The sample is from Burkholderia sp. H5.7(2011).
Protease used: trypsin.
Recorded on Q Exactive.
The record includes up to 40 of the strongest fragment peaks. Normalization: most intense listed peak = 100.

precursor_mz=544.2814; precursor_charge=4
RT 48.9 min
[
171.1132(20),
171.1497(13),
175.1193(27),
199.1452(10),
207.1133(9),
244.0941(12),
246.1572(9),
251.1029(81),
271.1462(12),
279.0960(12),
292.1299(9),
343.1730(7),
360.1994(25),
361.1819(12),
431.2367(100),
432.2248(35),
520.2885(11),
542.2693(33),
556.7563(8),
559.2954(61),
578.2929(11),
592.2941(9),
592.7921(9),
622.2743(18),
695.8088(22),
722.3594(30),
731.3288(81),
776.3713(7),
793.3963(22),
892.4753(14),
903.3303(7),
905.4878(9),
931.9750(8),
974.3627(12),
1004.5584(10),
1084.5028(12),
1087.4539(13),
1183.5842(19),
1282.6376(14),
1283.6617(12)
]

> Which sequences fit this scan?
DYNEALIHQVVVAYQANAR
Reliability: almost certain, 99%

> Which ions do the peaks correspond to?
171.1132 = internal VA; 171.1497 = internal VV-CO; 175.1193 = y1; 199.1452 = internal VV; 244.0941 = internal NE; 246.1572 = y2; 251.1029 = a2; 279.0960 = b2; 292.1299 = internal YQ; 343.1730 = y3-NH3; 360.1994 = y3; 431.2367 = y4; 542.2693 = y5-NH3; 559.2954 = y5; 592.2941 = b10++; 592.7921 = b10++ isotope; 722.3594 = y6; 776.3713 = y7-NH3; 793.3963 = y7; 892.4753 = y8; 1084.5028 = b9; 1183.5842 = b10; 1282.6376 = b11

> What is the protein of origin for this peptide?
Large ribosomal subunit protein uL4 (rplD, A0A095FSX4, Burkholderia cepacia), residues 26 to 44 (not unique: other genes encoding it, 1).

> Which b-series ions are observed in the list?
b2, b9, b10 and b11.

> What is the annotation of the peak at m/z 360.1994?
The signal at m/z 360.1994 corresponds to y3, namely the last 3 residues (NAR), charge 1+.

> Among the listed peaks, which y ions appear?
y1, y2, y3, y4, y5, y6, y7 and y8.